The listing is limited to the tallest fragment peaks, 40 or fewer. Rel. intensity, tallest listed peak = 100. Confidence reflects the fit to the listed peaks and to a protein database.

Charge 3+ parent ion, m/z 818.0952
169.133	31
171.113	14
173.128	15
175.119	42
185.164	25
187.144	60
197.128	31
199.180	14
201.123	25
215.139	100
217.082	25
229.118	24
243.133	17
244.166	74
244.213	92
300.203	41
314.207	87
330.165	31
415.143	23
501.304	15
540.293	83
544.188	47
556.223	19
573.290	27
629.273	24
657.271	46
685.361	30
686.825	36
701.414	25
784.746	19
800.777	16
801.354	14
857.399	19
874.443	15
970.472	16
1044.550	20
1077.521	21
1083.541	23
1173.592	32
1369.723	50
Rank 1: TLVIPDSDELPVEDDITVASVPK - very likely, 90%
Modified residues: none; Molecular formula: C108H178N24O40; Theoretical neutral mass: 2451.2632 Da; Mass error: +0.2 ppm; Share of listed intensity explained: 60%; Bond coverage: 9 of 22; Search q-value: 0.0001; Protein: Elongator complex protein 2 (EHI_111020, C4M5I3); Location: 456-478; Order not fixed by the main ion series: T1-L2, I4-E9, P11-V12, D14-I16, T17-V18, A19-V21, P22-K23
Labelled peaks:
244.166,y2 +PK
501.304,y5 +ASV
701.414,y7 +TV
1044.550,y10 +DDI
1173.592,y11 +E
1369.723,y13 +PV
685.361,y13^2+
215.139,b2 +TL
314.207,b3 +V
970.472,b9
1083.541,b10 +L
197.128,b2-H2O
187.144,a2
171.113,int VA
173.128,int TV-CO
201.123,int TV
229.118,int VE
243.133,int EL
330.165,int DIT
415.143,int PDSD
544.188,int PDSDE
556.223,int PVEDD
657.271,int PDSDEL

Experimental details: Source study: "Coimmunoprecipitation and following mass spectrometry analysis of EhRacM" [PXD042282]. Species: Entamoeba histolytica HM-1:IMSS. The sample: strain: HM-1:IMSS; material: trophozoites; genotype: HA-EhRacM overexpression; treatment: DSP crosslinking; medium: BIS medium; extract: anti-HA co-immunoprecipitation eluate. Peptides were generated by digestion with trypsin. The mass spectrometer used for acquisition was Orbitrap Fusion Lumos.